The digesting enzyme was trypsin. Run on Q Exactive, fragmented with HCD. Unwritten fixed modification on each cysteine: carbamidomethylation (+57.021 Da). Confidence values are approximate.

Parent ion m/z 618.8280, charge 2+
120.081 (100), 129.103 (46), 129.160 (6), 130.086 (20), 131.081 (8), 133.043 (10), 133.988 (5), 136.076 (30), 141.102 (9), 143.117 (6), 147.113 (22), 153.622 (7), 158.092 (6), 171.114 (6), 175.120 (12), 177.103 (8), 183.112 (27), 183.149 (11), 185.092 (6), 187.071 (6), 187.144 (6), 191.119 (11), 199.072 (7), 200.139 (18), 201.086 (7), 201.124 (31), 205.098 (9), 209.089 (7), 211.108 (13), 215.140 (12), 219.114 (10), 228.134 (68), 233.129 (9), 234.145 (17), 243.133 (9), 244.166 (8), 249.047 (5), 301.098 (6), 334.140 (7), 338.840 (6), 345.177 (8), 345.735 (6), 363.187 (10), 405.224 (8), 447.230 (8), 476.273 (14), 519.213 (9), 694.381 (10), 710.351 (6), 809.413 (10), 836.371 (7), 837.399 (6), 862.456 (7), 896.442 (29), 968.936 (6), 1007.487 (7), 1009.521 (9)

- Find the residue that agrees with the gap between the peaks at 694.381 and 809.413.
  Observed difference: 115.032. Matching residue: aspartate (D). Residue mass: 115.027.

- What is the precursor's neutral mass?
  1235.641 Da, found by subtracting 1.00728 from the m/z and multiplying the difference by 2.

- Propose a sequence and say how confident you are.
  INISDAFLESK
Confidence: firm

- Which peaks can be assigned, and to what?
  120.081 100 immonium F
129.103 46 y1-H2O
129.160 6 ?
130.086 20 y1-NH3
131.081 8 ?
133.043 10 ?
133.988 5 ?
136.076 30 ?
141.102 9 ?
143.117 6 ?
147.113 22 y1
153.622 7 ?
158.092 6 ?
171.114 6 ?
175.120 12 ?
177.103 8 ?
183.112 27 internal-IS-H2O
183.149 11 ?
185.092 6 ?
187.071 6 internal-DA
187.144 6 ?
191.119 11 internal-AF-CO
199.072 7 ?
200.139 18 a2
201.086 7 ?
201.124 31 internal-IS
205.098 9 ?
209.089 7 ?
211.108 13 b2-NH3
215.140 12 internal-LE-CO
219.114 10 internal-AF
228.134 68 b2
233.129 9 ?
234.145 17 y2
243.133 9 internal-LE
244.166 8 ?
249.047 5 ?
301.098 6 ?
334.140 7 internal-DAF
338.840 6 ?
345.177 8 y3-H2O
345.735 6 ?
363.187 10 y3
405.224 8 ?
447.230 8 ?
476.273 14 y4
519.213 9 ?
694.381 10 y6
710.351 6 ?
809.413 10 y7
836.371 7 ?
837.399 6 ?
862.456 7 ?
896.442 29 y8
968.936 6 ?
1007.487 7 ?
1009.521 9 y9

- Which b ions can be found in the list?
  b2.